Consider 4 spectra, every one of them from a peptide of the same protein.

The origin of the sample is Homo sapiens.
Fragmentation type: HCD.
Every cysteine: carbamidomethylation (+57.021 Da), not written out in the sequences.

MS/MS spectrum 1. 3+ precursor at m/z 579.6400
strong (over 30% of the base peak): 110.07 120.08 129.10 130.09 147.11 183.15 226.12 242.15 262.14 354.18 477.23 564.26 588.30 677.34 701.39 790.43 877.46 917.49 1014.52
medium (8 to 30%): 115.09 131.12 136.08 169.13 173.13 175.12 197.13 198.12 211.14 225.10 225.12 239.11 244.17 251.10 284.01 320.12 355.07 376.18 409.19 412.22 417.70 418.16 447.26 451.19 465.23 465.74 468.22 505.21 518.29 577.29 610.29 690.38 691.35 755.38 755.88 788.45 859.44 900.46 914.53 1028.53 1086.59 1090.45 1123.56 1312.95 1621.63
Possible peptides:
1) LPQQNAAHSLLSTNDK: 90%
Assigned peaks: 110.07 [immonium H], 129.10 [y1-H2O], 130.09 [y1-NH3], 147.11 [y1], 183.15 [a2], 198.12 [PQ-CO internal], 211.14 [b2], 225.10 [HS internal], 226.12 [PQ internal], 262.14 [y2], 354.18 [PQQ internal], 376.18 [y3], 418.16 [STND internal], 465.23 [b9-H2O^2+], 465.74 [b9-H2O^2+ 13C], 468.22 [PQQN internal], 477.23 [y4], 564.26 [y5], 610.29 [PQQNAA internal], 677.34 [y6], 790.43 [y7], 859.44 [y8-H2O], 877.46 [y8], 1014.52 [y9]

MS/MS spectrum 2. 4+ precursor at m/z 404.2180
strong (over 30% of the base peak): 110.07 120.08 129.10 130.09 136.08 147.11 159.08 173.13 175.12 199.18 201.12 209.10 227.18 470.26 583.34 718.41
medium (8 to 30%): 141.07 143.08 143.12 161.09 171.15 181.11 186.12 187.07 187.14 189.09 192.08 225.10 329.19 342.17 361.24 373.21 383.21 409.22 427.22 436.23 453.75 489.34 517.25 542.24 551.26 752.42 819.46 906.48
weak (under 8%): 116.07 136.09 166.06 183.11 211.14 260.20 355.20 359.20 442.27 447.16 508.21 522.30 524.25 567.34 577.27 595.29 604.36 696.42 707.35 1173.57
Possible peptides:
1) N(+0.98)AAHSLLSTNDKTIK: 99%
Assigned peaks: 110.07 [immonium H], 129.10 [y1-H2O], 130.09 [y1-NH3], 147.11 [y1], 159.08 [a2], 187.07 [b2], 260.20 [y2], 361.24 [y3], 409.22 [AHSL internal], 453.75 [y8^2+], 489.34 [y4], 577.27 [b6-H2O], 595.29 [b6], 604.36 [y5], 718.41 [y6], 819.46 [y7], 906.48 [y8]

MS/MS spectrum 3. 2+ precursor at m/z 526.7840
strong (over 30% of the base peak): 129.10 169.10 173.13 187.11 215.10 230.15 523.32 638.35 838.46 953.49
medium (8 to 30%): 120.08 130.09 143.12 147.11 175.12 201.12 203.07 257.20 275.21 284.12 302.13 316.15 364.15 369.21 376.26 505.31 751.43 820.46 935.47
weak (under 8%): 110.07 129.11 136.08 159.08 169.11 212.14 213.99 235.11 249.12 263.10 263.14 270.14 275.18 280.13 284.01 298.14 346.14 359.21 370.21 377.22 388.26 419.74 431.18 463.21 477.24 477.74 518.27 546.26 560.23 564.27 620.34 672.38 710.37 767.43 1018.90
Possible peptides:
1) VDSLDFTKK: 99%
Assigned peaks: 120.08 [immonium F], 129.10 [y1-H2O], 130.09 [y1-NH3], 147.11 [y1], 173.13 [SL-CO internal], 187.11 [a2], 201.12 [SL internal], 203.07 [DS internal], 212.14 [TK-H2O internal], 215.10 [b2], 230.15 [TK internal], 235.11 [DF-CO internal], 249.12 [FT internal], 257.20 [y2-H2O], 263.10 [DF internal], 275.21 [y2], 284.12 [b3-H2O], 298.14 [DSL-H2O internal], 302.13 [b3], 316.15 [DSL internal], 346.14 [DFT-H2O internal], 359.21 [FTK-H2O internal], 364.15 [DFT internal], 376.26 [y3], 377.22 [FTK internal], 419.74 [y7^2+], 431.18 [DSLD internal], 463.21 [SLDF internal], 505.31 [y4-H2O], 518.27 [prec-NH3^2+], 523.32 [y4], 620.34 [y5-H2O], 638.35 [y5], 751.43 [y6], 820.46 [y7-H2O], 838.46 [y7], 953.49 [y8]

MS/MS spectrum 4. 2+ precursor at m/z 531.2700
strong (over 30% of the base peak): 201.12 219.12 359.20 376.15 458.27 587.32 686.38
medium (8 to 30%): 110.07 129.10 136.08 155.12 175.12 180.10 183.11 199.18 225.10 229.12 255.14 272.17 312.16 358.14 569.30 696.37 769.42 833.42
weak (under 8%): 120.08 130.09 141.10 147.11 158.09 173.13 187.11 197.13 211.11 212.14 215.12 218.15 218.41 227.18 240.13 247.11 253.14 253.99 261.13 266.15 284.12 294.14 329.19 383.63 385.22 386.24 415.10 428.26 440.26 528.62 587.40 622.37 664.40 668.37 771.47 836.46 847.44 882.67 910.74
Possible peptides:
1) DLM(+15.99)VEVSPR: 99%
Assigned peaks: 158.09 [y1-NH3], 175.12 [y1], 187.11 [VS internal], 201.12 [a2], 211.11 [b2-H2O], 219.12 [M(+15.99)V-CO internal], 229.12 [b2], 247.11 [M(+15.99)V internal], 255.14 [y2-NH3], 261.13 [LM(+15.99) internal], 272.17 [y2], 312.16 [b3-CH4SO], 358.14 [b3-H2O], 359.20 [y3], 376.15 [b3], 440.26 [y4-H2O], 458.27 [y4], 569.30 [y5-H2O], 587.32 [y5], 686.38 [y6], 769.42 [y7-CH4SO], 833.42 [y7]

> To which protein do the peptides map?
Serine/threonine-protein phosphatase 2A 55 kDa regulatory subunit B gamma isoform (PPP2R2C, Q9Y2T4).

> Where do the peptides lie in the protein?
LPQQNAAHSLLSTNDK (98-113), NAAHSLLSTNDKTIK (102-116), DLMVEVSPR (157-165), VDSLDFTKK (406-414).

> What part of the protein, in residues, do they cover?
Sequence coverage: 37/447 residues, 8%.